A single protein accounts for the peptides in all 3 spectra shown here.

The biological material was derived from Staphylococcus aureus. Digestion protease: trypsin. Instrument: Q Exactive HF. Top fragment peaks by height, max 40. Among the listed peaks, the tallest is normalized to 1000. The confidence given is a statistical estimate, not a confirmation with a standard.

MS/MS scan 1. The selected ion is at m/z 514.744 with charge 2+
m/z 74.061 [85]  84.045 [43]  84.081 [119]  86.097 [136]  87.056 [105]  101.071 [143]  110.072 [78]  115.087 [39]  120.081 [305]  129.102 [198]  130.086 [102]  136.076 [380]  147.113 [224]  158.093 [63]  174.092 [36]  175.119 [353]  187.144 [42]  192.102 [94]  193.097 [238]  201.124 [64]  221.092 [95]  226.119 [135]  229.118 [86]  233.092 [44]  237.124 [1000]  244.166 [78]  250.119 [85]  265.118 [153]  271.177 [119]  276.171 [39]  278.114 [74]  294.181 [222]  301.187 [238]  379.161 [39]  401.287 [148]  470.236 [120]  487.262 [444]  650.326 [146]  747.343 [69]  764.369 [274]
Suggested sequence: TYNYPQSR [99%]
What each peak is:
175.119 → y1+
487.262 → y4+
650.326 → y5+
764.369 → y6+
265.118 → b2+
379.161 → b3+
158.093 → y1-NH3+
470.236 → y4-NH3+
747.343 → y6-NH3+
74.061 → a1+
237.124 → a2+
226.119 → int PQ
250.119 → int YN-CO
278.114 → int YN
84.045 → Q-NH3 immonium
87.056 → N immonium
101.071 → Q immonium
136.076 → Y immonium

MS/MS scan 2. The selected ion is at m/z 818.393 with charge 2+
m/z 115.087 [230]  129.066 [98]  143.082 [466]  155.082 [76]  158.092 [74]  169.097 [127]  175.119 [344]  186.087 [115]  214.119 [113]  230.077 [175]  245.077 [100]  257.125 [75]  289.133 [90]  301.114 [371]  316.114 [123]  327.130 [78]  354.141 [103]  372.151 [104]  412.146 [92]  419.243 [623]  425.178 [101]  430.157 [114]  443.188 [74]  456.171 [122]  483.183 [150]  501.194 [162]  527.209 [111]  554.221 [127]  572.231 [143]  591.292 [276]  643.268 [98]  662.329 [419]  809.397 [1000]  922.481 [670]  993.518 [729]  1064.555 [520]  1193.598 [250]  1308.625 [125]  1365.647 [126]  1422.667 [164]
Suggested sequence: AAAGGDEAAIFAGDLMR [99%]
What each peak is:
175.119 → y1+
419.243 → y3+
591.292 → y5+
662.329 → y6+
809.397 → y7+
922.481 → y8+
993.518 → y9+
1064.555 → y10+
1193.598 → y11+
1308.625 → y12+
1365.647 → y13+
1422.667 → y14+
143.082 → b2+
214.119 → b3+
443.188 → b6+
572.231 → b7+
643.268 → b8+
158.092 → y1-NH3+
289.133 → y2-NH3+
425.178 → b6-H2O+
554.221 → b7-H2O+
115.087 → a2+
129.066 → int AG
186.087 → int AGG
230.077 → int GGD
245.077 → int DE
257.125 → int AAGG
301.114 → int AGGD
316.114 → int DEA

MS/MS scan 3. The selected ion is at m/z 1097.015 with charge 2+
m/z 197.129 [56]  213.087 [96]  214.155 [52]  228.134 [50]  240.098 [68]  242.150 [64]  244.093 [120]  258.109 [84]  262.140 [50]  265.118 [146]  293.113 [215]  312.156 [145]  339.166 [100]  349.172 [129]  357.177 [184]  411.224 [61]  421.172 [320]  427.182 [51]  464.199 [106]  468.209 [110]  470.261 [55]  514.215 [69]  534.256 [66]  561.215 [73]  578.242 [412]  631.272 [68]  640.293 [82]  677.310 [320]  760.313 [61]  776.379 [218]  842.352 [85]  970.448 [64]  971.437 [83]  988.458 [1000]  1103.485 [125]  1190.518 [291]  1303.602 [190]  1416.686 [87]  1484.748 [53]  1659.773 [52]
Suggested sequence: YEQLNELLSDPDVVNDSDK [99%]
What each peak is:
262.140 → y2+
349.172 → y3+
464.199 → y4+
578.242 → y5+
677.310 → y6+
776.379 → y7+
988.458 → y9+
1103.485 → y10+
1190.518 → y11+
1303.602 → y12+
1416.686 → y13+
1659.773 → y15+
293.113 → b2+
421.172 → b3+
534.256 → b4+
561.215 → y5-NH3+
970.448 → y9-H2O+
971.437 → y9-NH3+
631.272 → b5-NH3+
760.313 → b6-NH3+
265.118 → a2+
213.087 → int DP
214.155 → int QL-CO
228.134 → int LN
240.098 → int EQ-H2O
242.150 → int QL
244.093 → int NE
258.109 → int EQ
312.156 → int PDV
339.166 → int LNE-H2O
357.177 → int LNE
411.224 → int PDVV
427.182 → int DPDV
470.261 → int LNEL
640.293 → int PDVVND

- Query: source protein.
  Peptide chain release factor 1 (prfA, P66018).

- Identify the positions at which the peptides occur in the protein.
  YEQLNELLSDPDVVNDSDK (12-30), AAAGGDEAAIFAGDLMR (116-132), TYNYPQSR (306-313).

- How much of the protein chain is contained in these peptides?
  12% (44 of 358 residues).